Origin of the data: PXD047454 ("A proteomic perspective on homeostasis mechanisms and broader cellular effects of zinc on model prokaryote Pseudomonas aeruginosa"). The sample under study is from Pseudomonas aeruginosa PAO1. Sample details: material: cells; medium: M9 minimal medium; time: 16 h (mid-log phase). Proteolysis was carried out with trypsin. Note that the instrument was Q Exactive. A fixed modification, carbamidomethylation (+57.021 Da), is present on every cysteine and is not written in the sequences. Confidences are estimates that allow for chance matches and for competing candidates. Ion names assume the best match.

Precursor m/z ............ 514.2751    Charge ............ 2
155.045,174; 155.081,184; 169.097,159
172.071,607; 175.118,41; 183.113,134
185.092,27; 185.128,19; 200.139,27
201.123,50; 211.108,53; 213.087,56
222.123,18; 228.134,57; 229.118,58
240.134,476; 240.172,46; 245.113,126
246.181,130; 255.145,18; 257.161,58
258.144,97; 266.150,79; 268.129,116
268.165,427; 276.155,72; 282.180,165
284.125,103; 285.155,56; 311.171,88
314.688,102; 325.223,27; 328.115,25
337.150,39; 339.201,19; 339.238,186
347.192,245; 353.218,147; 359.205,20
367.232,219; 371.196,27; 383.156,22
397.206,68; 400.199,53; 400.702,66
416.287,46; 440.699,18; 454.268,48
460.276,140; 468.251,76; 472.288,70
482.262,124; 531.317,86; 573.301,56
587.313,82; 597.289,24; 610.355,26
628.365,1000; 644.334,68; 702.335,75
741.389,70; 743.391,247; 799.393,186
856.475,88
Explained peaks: 155.05 = b2-NH3, 169.10 = int PA, 172.07 = b2, 185.09 = int DP-CO, 185.13 = int AL, 200.14 = int NL-CO, 201.12 = int LD-CO, 213.09 = int DP, 228.13 = int NL, 229.12 = int LD, 257.16 = a3, 258.14 = y2-H2O, 268.13 = b3-NH3, 276.16 = y2, 282.18 = int PAL, 284.13 = int DPA, 285.16 = b3, 314.69 = y6²⁺, 347.19 = y3, 353.22 = int PALA, 383.16 = b4-NH3, 397.21 = int LDPA, 460.28 = y4, 482.26 = int PALAE, 531.32 = y5, 610.36 = y6-H2O, 628.37 = y6, 743.39 = y7, 856.48 = y8
Sequence: GNLDPALAEK
Est. probability: 99%
Alternatives: none
PTMs: none | Calculated monoisotopic mass: 1026.5346 Da | Precursor error: +1.0 ppm | Intensity explained: 56% | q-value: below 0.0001 | Protein: Solute-binding protein family 3/N-terminal domain-containing protein (PA3313, Q9HYT1) | Protein's organism: Pseudomonas aeruginosa | Neutral mass: 1026.536 Da | Residues whose order the peaks leave open: G1-N2, E9-K10